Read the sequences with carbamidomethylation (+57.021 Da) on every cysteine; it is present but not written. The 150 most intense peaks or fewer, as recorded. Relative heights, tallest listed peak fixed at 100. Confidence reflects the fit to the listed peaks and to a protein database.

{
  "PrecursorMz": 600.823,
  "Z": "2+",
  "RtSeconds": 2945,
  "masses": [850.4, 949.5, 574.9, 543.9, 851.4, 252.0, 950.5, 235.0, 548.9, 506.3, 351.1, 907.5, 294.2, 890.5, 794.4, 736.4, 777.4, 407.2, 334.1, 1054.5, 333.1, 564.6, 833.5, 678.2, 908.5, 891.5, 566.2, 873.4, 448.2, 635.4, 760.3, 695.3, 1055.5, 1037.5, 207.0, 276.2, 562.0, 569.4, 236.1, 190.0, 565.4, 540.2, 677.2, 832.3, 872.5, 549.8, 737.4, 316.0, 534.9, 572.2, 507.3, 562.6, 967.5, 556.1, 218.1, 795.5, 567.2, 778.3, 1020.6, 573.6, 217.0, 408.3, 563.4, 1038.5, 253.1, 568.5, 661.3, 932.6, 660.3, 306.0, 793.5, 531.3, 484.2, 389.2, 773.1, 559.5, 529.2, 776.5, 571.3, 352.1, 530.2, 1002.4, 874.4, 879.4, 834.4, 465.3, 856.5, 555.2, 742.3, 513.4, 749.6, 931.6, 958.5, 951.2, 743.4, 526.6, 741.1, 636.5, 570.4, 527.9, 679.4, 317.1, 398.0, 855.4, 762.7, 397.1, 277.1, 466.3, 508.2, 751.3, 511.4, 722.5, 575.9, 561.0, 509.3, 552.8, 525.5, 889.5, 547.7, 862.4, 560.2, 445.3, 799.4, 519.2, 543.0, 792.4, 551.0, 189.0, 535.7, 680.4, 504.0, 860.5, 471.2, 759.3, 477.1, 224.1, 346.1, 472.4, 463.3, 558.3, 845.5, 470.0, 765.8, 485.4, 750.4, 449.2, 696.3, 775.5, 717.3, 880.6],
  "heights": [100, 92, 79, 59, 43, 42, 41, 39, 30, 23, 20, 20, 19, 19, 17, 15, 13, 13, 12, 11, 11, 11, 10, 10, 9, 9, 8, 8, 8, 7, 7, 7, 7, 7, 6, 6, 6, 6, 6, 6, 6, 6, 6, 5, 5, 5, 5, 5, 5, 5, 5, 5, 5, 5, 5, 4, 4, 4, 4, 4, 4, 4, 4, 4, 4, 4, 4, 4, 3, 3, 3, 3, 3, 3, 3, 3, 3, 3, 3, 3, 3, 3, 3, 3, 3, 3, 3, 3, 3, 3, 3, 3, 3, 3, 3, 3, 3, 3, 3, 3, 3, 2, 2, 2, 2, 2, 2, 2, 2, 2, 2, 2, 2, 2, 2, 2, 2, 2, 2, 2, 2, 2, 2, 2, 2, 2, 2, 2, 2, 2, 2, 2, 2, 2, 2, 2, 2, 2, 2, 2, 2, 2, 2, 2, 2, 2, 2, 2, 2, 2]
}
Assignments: {"294.2": "y2 +FK", "407.2": "y3 +L", "506.3": "y4 +V", "635.4": "y5 +E", "736.4": "y6 +T", "850.4": "y7 +N", "949.5": "y8 +V", "543.9": "y9²⁺ +H", "252.0": "b2 +NH", "351.1": "b3 +V", "465.3": "b4 +N", "566.2": "b5 +T", "695.3": "b6 +E", "794.4": "b7 +V", "907.5": "b8 +L", "1054.5": "b9 +F", "276.2": "y2-H2O", "833.5": "y7-NH3", "235.0": "b2-NH3", "333.1": "b3-H2O", "334.1": "b3-NH3", "448.2": "b4-NH3", "678.2": "b6-NH3", "777.4": "b7-NH3", "890.5": "b8-NH3", "1037.5": "b9-NH3", "352.1": "b3+i", "408.3": "y3+i", "449.2": "b4-NH3+i", "507.3": "y4+i", "636.5": "y5+i", "679.4": "b6-NH3+i", "696.3": "b6+i", "737.4": "y6+i", "778.3": "b7-NH3+i", "795.5": "b7+i", "834.4": "y7-NH3+i", "851.4": "y7+i", "891.5": "b8-NH3+i", "908.5": "b8+i", "950.5": "y8+i", "1038.5": "b9-NH3+i", "1055.5": "b9+i"}
Best match: NHVNTEVLFK (prob. 0.99)
Theoretical neutral mass: 1199.6299 Da; Bond coverage: 9 of 9; Organism: Mesomycoplasma hyopneumoniae; Residues the ladder does not order: none

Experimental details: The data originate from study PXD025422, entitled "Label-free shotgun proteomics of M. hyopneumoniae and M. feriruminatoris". Organisms in this study: Mesomycoplasma hyopneumoniae 232 and Mycoplasma feriruminatoris. Sample details: strain: 232; material: cells; medium: Hayflick medium without glucose with 0.5% sodium pyruvate; time: 48 h growth. The protease here was trypsin. MS2 spectra: CID, acquired on LTQ Orbitrap Velos. Expect fragment mass errors of up to 0.5 m/z.